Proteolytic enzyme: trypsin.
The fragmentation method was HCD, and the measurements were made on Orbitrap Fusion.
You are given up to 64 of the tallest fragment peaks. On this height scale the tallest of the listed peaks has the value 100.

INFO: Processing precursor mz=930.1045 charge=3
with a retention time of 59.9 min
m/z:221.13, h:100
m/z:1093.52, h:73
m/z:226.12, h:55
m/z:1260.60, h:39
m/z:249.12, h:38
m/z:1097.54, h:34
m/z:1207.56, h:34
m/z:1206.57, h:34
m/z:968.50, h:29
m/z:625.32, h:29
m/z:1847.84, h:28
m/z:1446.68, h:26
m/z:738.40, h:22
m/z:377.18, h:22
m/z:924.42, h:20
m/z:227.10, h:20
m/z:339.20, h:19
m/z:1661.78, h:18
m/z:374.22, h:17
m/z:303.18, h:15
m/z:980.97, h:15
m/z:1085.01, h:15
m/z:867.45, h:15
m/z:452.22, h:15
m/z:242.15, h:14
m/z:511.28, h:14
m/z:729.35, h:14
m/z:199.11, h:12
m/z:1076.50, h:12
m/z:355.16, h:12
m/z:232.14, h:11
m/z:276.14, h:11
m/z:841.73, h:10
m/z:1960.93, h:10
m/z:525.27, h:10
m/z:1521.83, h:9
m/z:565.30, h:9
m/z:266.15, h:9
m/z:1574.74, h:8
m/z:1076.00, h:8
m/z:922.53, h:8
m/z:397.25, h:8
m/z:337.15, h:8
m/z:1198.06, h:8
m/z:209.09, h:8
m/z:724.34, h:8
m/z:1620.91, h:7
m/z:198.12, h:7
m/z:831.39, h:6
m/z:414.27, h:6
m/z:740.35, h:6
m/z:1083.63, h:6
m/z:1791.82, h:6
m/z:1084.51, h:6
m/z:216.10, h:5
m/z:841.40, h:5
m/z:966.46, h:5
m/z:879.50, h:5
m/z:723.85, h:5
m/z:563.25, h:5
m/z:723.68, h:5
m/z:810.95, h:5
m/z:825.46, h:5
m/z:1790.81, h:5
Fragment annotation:
232.14  y2
303.18  y3
374.22  y4
511.28  y5
625.32  y6
738.40  y7
867.45  y8
968.50  y9
1097.54  y10
1260.60  y11
1446.68  y12
723.85  y12^2+
1574.74  y13
1661.78  y14
831.39  y14^2+
1790.81  y15
1847.84  y16
924.42  y16^2+
1960.93  y17
980.97  y17^2+
1093.52  y19^2+
1206.57  y21^2+
249.12  b2
377.18  b3
1084.51  y19-H2O^2+
1085.01  y19-NH3^2+
1198.06  y21-NH3^2+
221.13  a2
198.12  int. QP-CO
199.11  int. PE-CO
209.09  int. PE-H2O
216.10  int. SQ
226.12  int. QP
227.10  int. PE
242.15  int. QI
276.14  int. FQ
337.15  int. QPE-H2O
339.20  int. PQI
355.16  int. QPE
452.22  int. QPEP
525.27  int. PQIGE
565.30  int. PEPQI
724.34  y12^2+ isotope
1791.82  y15 isotope
Top hit: TFQPEPQIGESQWYETEINHAAGR (0.99)
PTMs: none
Molecular formula: C123H178N34O41
Theoretical neutral mass: 2787.2889 Da
Precursor mass error: +1.0 ppm
Intensity explained: 84%
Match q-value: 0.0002